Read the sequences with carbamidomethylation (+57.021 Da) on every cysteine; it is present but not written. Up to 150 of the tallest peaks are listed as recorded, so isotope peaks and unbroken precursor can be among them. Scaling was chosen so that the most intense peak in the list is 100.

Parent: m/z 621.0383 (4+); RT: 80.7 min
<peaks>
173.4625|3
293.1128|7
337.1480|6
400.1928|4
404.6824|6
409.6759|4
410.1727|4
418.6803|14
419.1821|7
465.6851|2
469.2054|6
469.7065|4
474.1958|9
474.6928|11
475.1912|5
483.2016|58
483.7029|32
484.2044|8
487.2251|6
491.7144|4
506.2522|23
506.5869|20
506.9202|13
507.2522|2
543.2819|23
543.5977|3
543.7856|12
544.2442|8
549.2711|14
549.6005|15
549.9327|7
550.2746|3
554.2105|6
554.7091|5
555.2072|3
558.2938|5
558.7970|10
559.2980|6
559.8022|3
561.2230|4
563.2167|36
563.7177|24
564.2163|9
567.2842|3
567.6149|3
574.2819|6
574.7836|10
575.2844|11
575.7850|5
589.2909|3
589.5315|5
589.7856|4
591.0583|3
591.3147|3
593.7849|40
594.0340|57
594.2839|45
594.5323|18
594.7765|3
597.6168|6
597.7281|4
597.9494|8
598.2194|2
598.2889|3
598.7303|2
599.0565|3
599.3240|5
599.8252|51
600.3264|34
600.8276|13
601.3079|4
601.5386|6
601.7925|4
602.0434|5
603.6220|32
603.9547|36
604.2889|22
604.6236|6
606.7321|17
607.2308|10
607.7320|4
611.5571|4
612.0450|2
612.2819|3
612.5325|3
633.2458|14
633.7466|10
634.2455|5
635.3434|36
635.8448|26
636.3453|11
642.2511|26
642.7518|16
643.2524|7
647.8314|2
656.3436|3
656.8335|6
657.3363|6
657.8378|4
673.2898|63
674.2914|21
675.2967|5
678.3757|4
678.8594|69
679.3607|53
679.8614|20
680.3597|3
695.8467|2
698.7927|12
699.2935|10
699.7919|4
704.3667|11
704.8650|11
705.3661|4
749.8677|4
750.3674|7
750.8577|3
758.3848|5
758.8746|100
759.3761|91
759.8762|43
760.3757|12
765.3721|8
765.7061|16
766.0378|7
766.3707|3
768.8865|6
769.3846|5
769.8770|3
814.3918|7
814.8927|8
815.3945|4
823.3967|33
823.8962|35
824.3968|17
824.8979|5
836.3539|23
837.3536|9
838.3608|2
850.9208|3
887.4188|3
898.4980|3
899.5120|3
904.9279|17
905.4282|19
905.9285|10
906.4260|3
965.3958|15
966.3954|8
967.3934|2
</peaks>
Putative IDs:
1. RDQSGEYECSALN(deam)DVAAPDVRK (probable, 95%)
Modified residues: deamidation on N13 | Calculated monoisotopic mass: 2480.1238 Da | Mass error: +0.1 ppm | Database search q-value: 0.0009 | Protein: Opioid binding protein/cell adhesion molecule-like (Opcml, G5E8G3) | Protein's organism: Mus musculus | Residues whose order the peaks leave open: R1-Q3, N13-K22
Peaks accounted for: 293.1128 [internal-EY] | 337.1480 [b6^2+] | 400.1928 [b3] | 409.6759 [b7-H2O^2+] | 418.6803 [b7^2+] | 419.1821 [b7^2+ isotope] | 474.1958 [b8-H2O^2+] | 474.6928 [b8-NH3^2+] | 475.1912 [b8-NH3^2+ isotope] | 483.2016 [b8^2+] | 483.7029 [b8^2+ isotope] | 484.2044 [b8^2+ 2nd isotope] | 487.2251 [b4] | 506.2522 [y14^3+] | 506.5869 [y14^3+ isotope] | 506.9202 [y14^3+ 2nd isotope] | 507.2522 [y14^3+ 3rd isotope] | 543.2819 [y10^2+] | 543.7856 [y10^2+ isotope] | 544.2442 [b5] | 549.2711 [y15^3+] | 549.6005 [y15^3+ isotope] | 549.9327 [y15^3+ 2nd isotope] | 554.2105 [b9-H2O^2+] | 554.7091 [b9-H2O^2+ isotope] | 555.2072 [b9-H2O^2+ 2nd isotope] | 563.2167 [b9^2+] | 563.7177 [b9^2+ isotope] | 564.2163 [b9^2+ 2nd isotope] | 591.3147 [y11-NH3^2+] | 597.7281 [b10-H2O^2+] | 598.2194 [b10-NH3^2+] | 599.8252 [y11^2+] | 600.3264 [y11^2+ isotope] | 600.8276 [y11^2+ 2nd isotope] | 603.6220 [y16^3+] | 603.9547 [y16^3+ isotope] | 604.2889 [y16^3+ 2nd isotope] | 604.6236 [y16^3+ 3rd isotope] | 606.7321 [b10^2+] | 607.2308 [b10^2+ isotope] | 607.7320 [b10^2+ 2nd isotope] | 633.2458 [b11-H2O^2+] | 633.7466 [b11-H2O^2+ isotope] | 634.2455 [b11-H2O^2+ 2nd isotope] | 635.3434 [y12^2+] | 635.8448 [y12^2+ isotope] | 636.3453 [y12^2+ 2nd isotope] | 642.2511 [b11^2+] | 642.7518 [b11^2+ isotope] | 643.2524 [b11^2+ 2nd isotope] | 673.2898 [b6] | 674.2914 [b6 isotope] | 675.2967 [b6 2nd isotope] | 678.8594 [y13^2+] | 679.3607 [y13^2+ isotope] | 679.8614 [y13^2+ 2nd isotope] | 680.3597 [y13^2+ 3rd isotope] | 698.7927 [b12^2+] | 699.2935 [b12^2+ isotope] | 699.7919 [b12^2+ 2nd isotope] | 749.8677 [y14-H2O^2+] | 750.3674 [y14-NH3^2+] | 758.8746 [y14^2+] | 759.3761 [y14^2+ isotope] | 759.8762 [y14^2+ 2nd isotope] | 760.3757 [y14^2+ 3rd isotope] | 814.3918 [y15-H2O^2+] | 814.8927 [y15-H2O^2+ isotope] | 815.3945 [y15-H2O^2+ 2nd isotope] | 823.3967 [y15^2+] | 823.8962 [y15^2+ isotope] | 824.3968 [y15^2+ 2nd isotope] | 824.8979 [y15^2+ 3rd isotope] | 836.3539 [b7] | 837.3536 [b7 isotope] | 838.3608 [b7 2nd isotope] | 904.9279 [y16^2+] | 905.4282 [y16^2+ isotope] | 905.9285 [y16^2+ 2nd isotope] | 906.4260 [y16^2+ 3rd isotope] | 965.3958 [b8] | 966.3954 [b8 isotope] | 967.3934 [b8 2nd isotope]

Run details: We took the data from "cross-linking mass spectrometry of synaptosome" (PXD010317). The analysed material came from Mus musculus. The sample: run type: fraction series; strain: C57BL/6; material: hippocampus; extract: synaptosome fraction; treatment: DSSO cross-linking; fraction: SCX fraction 17. Proteins were digested with trypsin. Fragmentation: CID; instrument: LTQ Orbitrap Elite.